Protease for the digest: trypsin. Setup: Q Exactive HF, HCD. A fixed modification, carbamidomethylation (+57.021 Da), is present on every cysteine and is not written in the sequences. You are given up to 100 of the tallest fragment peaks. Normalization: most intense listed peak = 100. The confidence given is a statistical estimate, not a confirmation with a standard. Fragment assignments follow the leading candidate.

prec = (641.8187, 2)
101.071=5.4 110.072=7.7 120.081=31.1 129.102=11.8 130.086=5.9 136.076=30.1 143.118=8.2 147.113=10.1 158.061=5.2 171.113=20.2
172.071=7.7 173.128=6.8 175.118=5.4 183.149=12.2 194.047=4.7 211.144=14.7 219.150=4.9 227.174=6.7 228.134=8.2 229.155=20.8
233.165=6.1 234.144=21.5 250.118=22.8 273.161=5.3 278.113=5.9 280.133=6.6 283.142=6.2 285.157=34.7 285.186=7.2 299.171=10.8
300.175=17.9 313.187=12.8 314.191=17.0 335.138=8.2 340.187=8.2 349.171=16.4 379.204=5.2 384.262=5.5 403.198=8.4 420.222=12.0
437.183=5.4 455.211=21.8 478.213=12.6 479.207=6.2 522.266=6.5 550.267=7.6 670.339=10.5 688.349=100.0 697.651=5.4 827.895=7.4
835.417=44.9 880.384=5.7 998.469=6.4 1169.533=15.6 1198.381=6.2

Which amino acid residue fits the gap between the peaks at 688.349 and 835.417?
Subtraction gives 147.068, which matches the residue mass of phenylalanine (F) (147.068).

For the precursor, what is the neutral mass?
The expression (m/z − 1.00728) × 2 evaluates to 1281.623 Da.

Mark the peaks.
ion	m/z
y1	147.11
y2	234.14
y3	349.17
y4	478.21
y6	688.35
y7	835.42
b2	171.11
b3	285.16
y1-H2O	129.10
y1-NH3	130.09
y6-H2O	670.34
a2	143.12
int(GN)	172.07
int(PL-CO)	183.15
int(PL)	211.14
int(NY-CO)	250.12
int(NY)	278.11
int(PLE)	340.19
int(PLED)	455.21
Imm-F	120.08
Imm-Y	136.08

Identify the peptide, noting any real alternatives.
1. LGNYFPLEDSK, 0.99

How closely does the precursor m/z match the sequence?
From the calculated m/z, 641.8193, an error of -1.0 ppm follows.

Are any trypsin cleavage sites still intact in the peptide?
Count: 0.